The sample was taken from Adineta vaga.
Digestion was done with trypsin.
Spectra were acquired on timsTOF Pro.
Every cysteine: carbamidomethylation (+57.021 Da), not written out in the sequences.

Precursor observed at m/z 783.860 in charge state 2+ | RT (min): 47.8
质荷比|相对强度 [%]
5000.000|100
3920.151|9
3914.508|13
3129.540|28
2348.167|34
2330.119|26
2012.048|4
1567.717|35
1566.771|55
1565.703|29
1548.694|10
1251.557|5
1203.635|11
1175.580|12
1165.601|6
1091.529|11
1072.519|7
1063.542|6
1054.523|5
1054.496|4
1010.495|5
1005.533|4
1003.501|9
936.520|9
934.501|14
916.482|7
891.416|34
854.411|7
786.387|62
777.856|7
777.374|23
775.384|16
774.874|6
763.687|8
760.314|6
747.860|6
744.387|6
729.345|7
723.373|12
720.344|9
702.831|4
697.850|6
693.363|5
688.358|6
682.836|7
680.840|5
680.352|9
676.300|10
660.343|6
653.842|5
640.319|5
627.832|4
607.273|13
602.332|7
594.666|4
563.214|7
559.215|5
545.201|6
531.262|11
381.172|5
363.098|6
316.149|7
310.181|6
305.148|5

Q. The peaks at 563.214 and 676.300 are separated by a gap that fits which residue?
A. Gap: 113.086 | Match: leucine or isoleucine (L/I) | Residue mass: 113.084

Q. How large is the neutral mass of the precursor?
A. The neutral mass is 1565.705 Da, from (m/z − 1.00728) × 2.

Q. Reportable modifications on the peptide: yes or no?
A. None.

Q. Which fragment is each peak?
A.
mz,ion
891.42,y8
777.37,y7
607.27,y5
1091.53,y10
676.30,b6
720.34,y6
316.15,b3
682.84,y12 2+
563.21,b5
545.20,b5-H2O
1251.56,y11

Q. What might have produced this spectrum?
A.
1) SDLCSLNGLTDESR - 0.99